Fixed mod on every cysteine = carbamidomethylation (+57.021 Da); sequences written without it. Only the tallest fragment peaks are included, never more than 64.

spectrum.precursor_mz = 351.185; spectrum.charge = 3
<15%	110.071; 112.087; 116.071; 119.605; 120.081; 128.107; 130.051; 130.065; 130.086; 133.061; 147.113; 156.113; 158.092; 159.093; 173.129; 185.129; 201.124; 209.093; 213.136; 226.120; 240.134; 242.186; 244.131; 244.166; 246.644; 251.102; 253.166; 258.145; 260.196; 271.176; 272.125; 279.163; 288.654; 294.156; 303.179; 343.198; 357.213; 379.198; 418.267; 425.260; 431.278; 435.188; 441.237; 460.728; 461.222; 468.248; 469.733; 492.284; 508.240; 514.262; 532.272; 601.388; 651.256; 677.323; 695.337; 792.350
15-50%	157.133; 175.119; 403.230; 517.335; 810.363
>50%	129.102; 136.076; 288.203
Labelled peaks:
112.087: imm. R-NH3
136.076: imm. Y
158.092: y1-NH3
175.119: y1
242.186: b2
244.131: internal KD
271.176: y2-NH3
288.203: y2
357.213: b3
403.230: y3
460.728: y7-H2O++
461.222: y7-NH3++
469.733: y7++
514.262: y4-H2O
532.272: y4
677.323: y5-H2O
695.337: y5
792.350: y6-H2O
810.363: y6
Possible sequences:
- LKDYEDLR - 99%
Monoisotopic mass: 1050.5346 Da
Explained intensity: 50%
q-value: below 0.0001
Protein's organism: Homo sapiens
Observed mass: 1050.533 Da
Stretches of unproven order: none

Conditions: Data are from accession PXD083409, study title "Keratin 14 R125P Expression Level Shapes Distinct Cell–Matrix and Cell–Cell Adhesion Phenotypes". Species sampled: Homo sapiens. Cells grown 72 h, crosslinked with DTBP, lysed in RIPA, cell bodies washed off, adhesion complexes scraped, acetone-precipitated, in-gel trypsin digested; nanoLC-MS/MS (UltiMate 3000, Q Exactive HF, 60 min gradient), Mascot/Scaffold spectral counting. The sample: material: integrin adhesion complexes from keratinocytes; time: 72 h culture; extract: DTBP-crosslinked integrin adhesion complex isolation, in-gel trypsin digestion. Peptides were produced with trypsin as the protease. Data acquired on Q Exactive HF.